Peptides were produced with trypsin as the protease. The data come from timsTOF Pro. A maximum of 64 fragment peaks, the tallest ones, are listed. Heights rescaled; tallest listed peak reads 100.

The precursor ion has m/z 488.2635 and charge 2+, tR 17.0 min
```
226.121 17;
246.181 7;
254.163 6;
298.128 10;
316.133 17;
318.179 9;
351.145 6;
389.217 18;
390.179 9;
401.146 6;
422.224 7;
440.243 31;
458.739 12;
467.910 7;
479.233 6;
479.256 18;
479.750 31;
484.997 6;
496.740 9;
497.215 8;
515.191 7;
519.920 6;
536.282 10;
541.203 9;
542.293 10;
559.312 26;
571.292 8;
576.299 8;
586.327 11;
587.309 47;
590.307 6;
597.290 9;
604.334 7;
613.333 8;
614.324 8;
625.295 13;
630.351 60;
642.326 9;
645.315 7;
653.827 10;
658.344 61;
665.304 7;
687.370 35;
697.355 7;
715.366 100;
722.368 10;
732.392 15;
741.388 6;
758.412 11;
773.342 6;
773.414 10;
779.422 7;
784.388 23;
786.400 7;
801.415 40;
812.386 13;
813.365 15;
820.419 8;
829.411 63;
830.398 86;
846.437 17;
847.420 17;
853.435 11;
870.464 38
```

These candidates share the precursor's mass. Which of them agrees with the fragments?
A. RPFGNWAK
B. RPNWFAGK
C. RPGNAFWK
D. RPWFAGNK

D, that is, RPWFAGNK.

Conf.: confident
Annotation: [(254.163, "b2"), (318.179, "y3"), (389.217, "y4"), (390.179, "int. FAGN"), (422.224, "b3-H2O"), (440.243, "b3"), (479.256, "parent-H2O^2"), (479.750, "parent-NH3^2"), (536.282, "y5"), (559.312, "a4"), (587.309, "b4"), (630.351, "a5"), (658.344, "b5"), (687.370, "a6"), (697.355, "b6-H2O"), (715.366, "b6"), (722.368, "y6"), (801.415, "a7"), (812.386, "b7-NH3"), (829.411, "b7")]